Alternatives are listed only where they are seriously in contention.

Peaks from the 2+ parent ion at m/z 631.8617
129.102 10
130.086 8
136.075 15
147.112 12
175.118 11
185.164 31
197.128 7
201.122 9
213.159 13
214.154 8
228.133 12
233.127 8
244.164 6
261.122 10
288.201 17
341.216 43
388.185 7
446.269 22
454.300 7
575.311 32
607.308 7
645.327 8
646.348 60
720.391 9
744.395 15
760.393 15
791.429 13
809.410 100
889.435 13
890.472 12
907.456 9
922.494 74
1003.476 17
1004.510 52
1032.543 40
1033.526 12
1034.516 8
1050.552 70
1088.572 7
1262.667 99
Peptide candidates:
  IVQLYAESALR (confidence 0.99)
Modified residues: none | Chemical formula: C57H95N15O17 | Precursor mass error: +4.6 ppm | Explained intensity: 60% | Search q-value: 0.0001 | Observed mass: 1261.709 Da | Stretches of unproven order: I1-V2, S8-A9
Assignments:
m/z 136.075: immonium Y
m/z 175.118: y1
m/z 185.164: a2
m/z 213.159: b2
m/z 228.133: internal VQ
m/z 288.201: y2
m/z 341.216: b3
m/z 446.269: y4
m/z 454.300: b4
m/z 575.311: y5
m/z 646.348: y6
m/z 809.410: y7
m/z 922.494: y8
m/z 1032.543: y9-H2O
m/z 1033.526: y9-NH3
m/z 1050.552: y9

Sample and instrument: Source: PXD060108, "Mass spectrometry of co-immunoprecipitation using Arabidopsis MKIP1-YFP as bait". Sample species: Arabidopsis thaliana. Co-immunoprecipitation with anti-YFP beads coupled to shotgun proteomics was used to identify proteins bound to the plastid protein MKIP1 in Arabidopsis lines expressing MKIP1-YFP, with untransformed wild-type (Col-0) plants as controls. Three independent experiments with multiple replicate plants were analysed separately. Sample details: strain: Col-0; extract: anti-YFP co-immunoprecipitate. The digest was prepared with trypsin. Spectra from Q Exactive. These are deconvoluted peaks, so an ion of higher charge, the precursor included, can appear at its 1+ m/z.